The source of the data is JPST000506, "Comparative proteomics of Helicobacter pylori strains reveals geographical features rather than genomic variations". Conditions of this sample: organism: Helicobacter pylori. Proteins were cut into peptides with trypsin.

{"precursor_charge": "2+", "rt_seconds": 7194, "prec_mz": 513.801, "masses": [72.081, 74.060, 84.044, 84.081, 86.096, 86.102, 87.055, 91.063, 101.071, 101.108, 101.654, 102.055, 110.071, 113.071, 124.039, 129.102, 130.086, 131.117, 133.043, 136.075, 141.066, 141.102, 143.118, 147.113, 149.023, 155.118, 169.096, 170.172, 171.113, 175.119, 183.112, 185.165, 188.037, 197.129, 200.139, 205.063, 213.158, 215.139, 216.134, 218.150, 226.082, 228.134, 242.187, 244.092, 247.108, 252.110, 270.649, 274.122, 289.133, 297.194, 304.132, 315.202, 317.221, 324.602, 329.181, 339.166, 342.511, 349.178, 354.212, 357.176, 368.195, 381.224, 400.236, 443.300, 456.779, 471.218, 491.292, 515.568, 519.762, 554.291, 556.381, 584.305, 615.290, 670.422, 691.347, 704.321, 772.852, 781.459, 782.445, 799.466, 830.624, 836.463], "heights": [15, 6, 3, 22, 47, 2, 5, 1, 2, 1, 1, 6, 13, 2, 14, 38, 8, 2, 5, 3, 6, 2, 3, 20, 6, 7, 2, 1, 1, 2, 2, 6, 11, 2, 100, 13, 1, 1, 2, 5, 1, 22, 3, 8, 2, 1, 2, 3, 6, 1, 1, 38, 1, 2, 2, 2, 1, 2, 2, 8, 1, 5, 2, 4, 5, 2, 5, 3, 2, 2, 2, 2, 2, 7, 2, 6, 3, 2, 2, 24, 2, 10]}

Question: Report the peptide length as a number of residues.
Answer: 9 residues.

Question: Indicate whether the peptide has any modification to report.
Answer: Yes, the following: carbamidomethylation on the N-terminus.

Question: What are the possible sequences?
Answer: [+57.0215]-GLENLKPAK
Posterior probability: 85%

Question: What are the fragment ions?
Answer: 84.044 Imm-E-H2O | 84.081 Imm-K-NH3 | 86.096 Imm-L/I | 87.055 a1 | 101.108 Imm-K | 102.055 Imm-E | 129.102 y1-H2O | 130.086 y1-NH3 | 141.102 internal PA-CO | 147.113 y1 | 169.096 internal PA | 200.139 a2 | 218.150 y2 | 226.082 internal EN-H2O | 228.134 b2 | 242.187 internal LK | 244.092 internal EN | 297.194 y3-H2O | 315.202 y3 | 329.181 a3 | 339.166 b3-H2O | 357.176 b3 | 400.236 y7^2 | 443.300 y4 | 456.779 y8^2 | 471.218 b4 | 556.381 y5 | 584.305 b5 | 670.422 y6 | 781.459 y7-H2O | 782.445 y7-NH3 | 799.466 y7

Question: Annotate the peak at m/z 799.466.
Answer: The peak at m/z 799.466 comes from y7, that is, the last 7 residues (ENLKPAK), charge 1+.

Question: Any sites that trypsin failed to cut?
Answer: No site was missed.

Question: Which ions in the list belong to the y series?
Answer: y1, y2, y3, y4, y5, y6, y7 and y8.

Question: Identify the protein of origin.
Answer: Large ribosomal subunit protein uL15 (rplO, P56040, Helicobacter pylori), residues 2 to 10.